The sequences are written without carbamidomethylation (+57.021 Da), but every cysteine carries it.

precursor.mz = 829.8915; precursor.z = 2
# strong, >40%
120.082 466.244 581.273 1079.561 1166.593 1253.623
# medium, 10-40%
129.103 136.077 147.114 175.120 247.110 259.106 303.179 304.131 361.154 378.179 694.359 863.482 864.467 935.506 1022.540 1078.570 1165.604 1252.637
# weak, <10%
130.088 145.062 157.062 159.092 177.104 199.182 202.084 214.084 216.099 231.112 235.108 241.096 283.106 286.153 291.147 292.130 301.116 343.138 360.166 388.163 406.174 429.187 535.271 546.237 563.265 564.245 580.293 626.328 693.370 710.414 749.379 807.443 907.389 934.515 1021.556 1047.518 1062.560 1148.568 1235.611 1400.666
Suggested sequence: (+42.01)-NFGLEKTHFHCAR
Reliability: 0.45
Not ruled out: -
Observed mass: 1657.768 Da
Peak annotations: 175.120 (y1), 157.062 (b1), 304.131 (b2), 361.154 (b3), 1253.623 (b10), 1235.611 (b10-H2O), 120.082 (imm. F)

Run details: The sample derives from Homo sapiens. Sample details: strain: Jurkat clone E6-1; material: cells; medium: RPMI-1640 with 10% FBS. Cleaved with trypsin. Instrument: Q Exactive. The peak lists were processed by MaxQuant, which moves fragments of known charge to their 1+ m/z.